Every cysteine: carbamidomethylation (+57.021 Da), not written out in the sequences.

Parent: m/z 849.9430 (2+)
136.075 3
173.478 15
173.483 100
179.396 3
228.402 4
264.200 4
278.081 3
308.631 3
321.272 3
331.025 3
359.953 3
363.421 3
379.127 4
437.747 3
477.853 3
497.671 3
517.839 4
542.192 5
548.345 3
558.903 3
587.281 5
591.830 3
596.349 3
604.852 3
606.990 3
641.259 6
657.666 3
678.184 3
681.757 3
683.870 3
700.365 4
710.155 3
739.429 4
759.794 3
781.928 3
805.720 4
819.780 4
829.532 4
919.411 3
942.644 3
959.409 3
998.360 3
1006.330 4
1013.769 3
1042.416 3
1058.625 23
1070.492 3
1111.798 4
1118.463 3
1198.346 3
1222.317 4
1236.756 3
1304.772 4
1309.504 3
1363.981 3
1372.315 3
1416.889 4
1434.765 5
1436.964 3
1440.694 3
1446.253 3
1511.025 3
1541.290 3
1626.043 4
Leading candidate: YTGGM(+31.99)VPDVFQIIVK
ID confidence: 40%
Other candidates: none
Observed mass: 1697.871 Da
Fragment ions: 1058.63 is y9; 641.26 is b6; 1434.77 is y13; 542.19 is b5; 829.53 is y7-NH3; 136.08 is imm. Y

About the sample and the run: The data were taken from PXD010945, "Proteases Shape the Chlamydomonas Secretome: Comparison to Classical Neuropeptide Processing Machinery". Sample origin: Chlamydomonas reinhardtii. The sample: material: soluble secretome of mating gametes; extract: SDS-PAGE gel slice, tryptic digest. The peptides come from proteins digested with trypsin. The instrument was Orbitrap Fusion, and the fragmentation method was HCD.